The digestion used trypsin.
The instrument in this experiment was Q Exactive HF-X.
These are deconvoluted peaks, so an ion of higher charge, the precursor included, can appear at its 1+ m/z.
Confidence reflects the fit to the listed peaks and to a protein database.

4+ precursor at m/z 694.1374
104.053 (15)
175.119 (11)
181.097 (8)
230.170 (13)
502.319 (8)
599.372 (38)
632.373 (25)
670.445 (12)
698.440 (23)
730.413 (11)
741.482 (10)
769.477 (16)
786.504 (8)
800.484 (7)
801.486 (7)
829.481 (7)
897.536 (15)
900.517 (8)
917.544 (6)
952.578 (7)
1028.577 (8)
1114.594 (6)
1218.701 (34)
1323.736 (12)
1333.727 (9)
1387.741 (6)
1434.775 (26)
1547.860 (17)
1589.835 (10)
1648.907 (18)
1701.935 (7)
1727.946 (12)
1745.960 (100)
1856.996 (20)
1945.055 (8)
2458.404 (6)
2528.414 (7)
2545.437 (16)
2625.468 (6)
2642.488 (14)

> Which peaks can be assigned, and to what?
y1 +R (175.119); y6 (632.373); y9 +NK(tmt)D (1218.701); y10 +D (1333.727); y11 +T (1434.775); y12 +I (1547.860); y13 +T (1648.907); y14 +P (1745.960); y16 +AQ (1945.055); y19 +GK(tmt)V (2458.404); y20 +S (2545.437); y21 +P (2642.488); b5 (730.413); b6 +V (829.481); b7 +A (900.517); b8 +Q (1028.577); y14-H2O (1727.946); y15-NH3 (1856.996); y20-NH3 (2528.414); y21-NH3 (2625.468); a6 (801.486); SGK(tmt) internal (502.319); PSGK(tmt) internal (599.372); PSGK(tmt)V internal (698.440); PSGK(tmt)VA internal (769.477); immonium M (104.053); intact tag (230.170)

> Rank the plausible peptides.
#1 MPSGK(tmt)VAQPTITDNK(tmt)DGTVTVR 0.99

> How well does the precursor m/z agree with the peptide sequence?
That is an error of -0.2 ppm, since the calculated m/z is 694.1375.

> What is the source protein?
Filamin-A (FLNA, P21333), residues 1810 to 1831.

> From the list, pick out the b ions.
b5, b6, b7 and b8.

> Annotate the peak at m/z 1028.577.
For m/z 1028.577, the assignment is b8: the first 8 residues (MPSGKVAQ), charge 1+.